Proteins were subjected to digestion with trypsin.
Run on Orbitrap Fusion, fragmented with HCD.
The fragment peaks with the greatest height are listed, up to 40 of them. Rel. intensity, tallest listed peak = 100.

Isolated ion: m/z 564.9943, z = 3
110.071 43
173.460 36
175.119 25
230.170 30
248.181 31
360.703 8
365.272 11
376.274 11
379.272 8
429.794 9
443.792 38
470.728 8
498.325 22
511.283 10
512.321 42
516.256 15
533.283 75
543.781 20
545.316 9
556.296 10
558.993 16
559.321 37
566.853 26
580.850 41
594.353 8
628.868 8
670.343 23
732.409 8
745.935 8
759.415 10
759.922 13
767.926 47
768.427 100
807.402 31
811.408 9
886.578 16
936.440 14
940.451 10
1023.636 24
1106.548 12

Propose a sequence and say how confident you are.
{"(tmt)-K(tmt)GIEHHPNFR": "99%"}

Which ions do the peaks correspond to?
110.071 (immonium H) | 175.119 (y1) | 230.170 (intact tag) | 379.272 (b3 2+) | 443.792 (b4 2+) | 512.321 (b5 2+) | 516.256 (y4-NH3) | 533.283 (y4) | 558.993 (prec-H2O 3+) | 559.321 (prec-NH3 3+) | 580.850 (b6 2+) | 670.343 (y5) | 807.402 (y6) | 886.578 (b4) | 936.440 (y7) | 1023.636 (b5) | 1106.548 (y9)

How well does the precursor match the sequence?
m/z (calc) = 564.9948; error = -0.9 ppm.

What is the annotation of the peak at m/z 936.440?
At m/z 936.440: y7, corresponding to the last 7 residues (EHHPNFR), charge 1+.